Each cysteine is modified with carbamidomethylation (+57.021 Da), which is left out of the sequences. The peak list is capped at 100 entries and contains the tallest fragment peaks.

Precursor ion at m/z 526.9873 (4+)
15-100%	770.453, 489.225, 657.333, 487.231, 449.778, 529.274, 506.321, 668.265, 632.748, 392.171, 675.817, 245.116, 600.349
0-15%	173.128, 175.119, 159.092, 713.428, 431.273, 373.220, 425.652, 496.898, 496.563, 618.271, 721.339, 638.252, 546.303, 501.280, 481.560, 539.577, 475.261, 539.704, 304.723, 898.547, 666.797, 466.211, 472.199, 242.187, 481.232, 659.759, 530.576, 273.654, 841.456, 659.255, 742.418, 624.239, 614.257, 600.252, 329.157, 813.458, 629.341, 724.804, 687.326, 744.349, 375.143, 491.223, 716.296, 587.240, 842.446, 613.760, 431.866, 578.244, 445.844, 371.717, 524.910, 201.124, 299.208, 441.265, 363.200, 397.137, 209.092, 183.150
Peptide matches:
  SIRGDQIAWVEGHEPGCR with a calcium ion in place of two protons (+37.947 Da); the site is not settled (confidence 90%)
Protein: Prolyl hydroxylase EGLN2 (EGLN2, Q96KS0)
Peak assignments: 159.092 W immonium | 173.128 a(2)+ | 175.119 y(1)+ | 201.124 b(2)+ | 245.116 y(4)++ | 329.157 internal RGD | 375.143 y(3)-NH3+ | 392.171 y(3)+ | 445.844 y(11)+++ | 472.199 y(4)-NH3+ | 489.225 y(4)+ | 496.563 b(13)+++ | 496.898 b(13)+++ isotope | 501.280 a(5)+ | 529.274 b(5)+ | 539.577 b(14)+++ | 539.704 y(9)++ | 600.252 y(5)-H2O+ | 618.271 y(5)+ | 624.239 y(10)-NH3++ | 629.341 a(6)+ | 632.748 y(10)++ | 657.333 b(6)+ | 659.255 y(11)-H2O++ | 659.759 y(11)-NH3++ | 668.265 y(11)++ | 675.817 b(12)++ | 716.296 y(12)-NH3++ | 724.804 y(12)++ | 813.458 a(8)+ | 841.456 b(8)+

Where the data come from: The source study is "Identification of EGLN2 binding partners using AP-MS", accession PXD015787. Source species: Homo sapiens. The study seeks substrates of the prolyl hydroxylase EglN2 in triple negative breast cancer by trapping enzyme-substrate complexes with DMOG (plus hypoxia) treatment. GST-control or GST-EglN2 pull-downs from HIF-1α-depleted breast cancer cells, under normoxia or hypoxia + DMOG, were analysed by LC-MS/MS to find binding partners. Recorded for this sample: material: cell lysate GST pull-down; extract: GST affinity purification, tryptic peptides. The enzyme used for digestion was trypsin. Instrument = Q Exactive; fragmentation = HCD.